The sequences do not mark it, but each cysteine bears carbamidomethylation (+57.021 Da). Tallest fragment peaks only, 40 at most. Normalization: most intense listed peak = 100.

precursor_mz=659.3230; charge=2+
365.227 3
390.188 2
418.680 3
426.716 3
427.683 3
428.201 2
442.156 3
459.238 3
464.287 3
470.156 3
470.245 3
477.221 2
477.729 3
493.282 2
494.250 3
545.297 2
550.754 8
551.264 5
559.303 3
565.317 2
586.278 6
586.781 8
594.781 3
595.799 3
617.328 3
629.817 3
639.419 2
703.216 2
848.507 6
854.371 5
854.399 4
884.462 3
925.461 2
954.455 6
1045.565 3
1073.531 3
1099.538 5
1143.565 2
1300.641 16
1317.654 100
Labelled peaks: 365.227 (y3 +FAK), 464.287 (y4 +V), 848.507 (y7 +LRD), 493.282 (y8^2+ +H), 470.156 (b4), 854.371 (b7 +LRD), 427.683 (b7^2+), 477.221 (b8^2+ +V), 550.754 (b9^2+ +F), 586.278 (b10^2+ +A), 418.680 (b7-H2O^2+), 442.156 (a4), 1317.654 (parent), 586.781 (b10^2+ isotope)
Top candidate: GCDHLRDVFAK
P(correct): 99%
Alternatives: n/a
Modified residues: only the fixed ones
Molecular formula: C56H88N18O17S
Calculated monoisotopic mass: 1316.6296 Da
Precursor error: +1.4 ppm
Share of listed intensity explained: 63%
Bonds covered: 6 of 10
Observed mass: 1316.631 Da
Residues the ladder does not order: G1-D3, L5-D7

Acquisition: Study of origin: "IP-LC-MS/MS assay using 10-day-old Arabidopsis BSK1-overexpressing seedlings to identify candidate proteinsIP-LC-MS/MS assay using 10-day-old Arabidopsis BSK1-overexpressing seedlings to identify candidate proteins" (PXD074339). Sample from Arabidopsis thaliana. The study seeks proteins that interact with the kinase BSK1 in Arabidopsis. Sample details: material: seedlings; time: 10 days; extract: anti-GFP immunoprecipitation. Digestion: trypsin. Measured on timsTOF Pro (CID).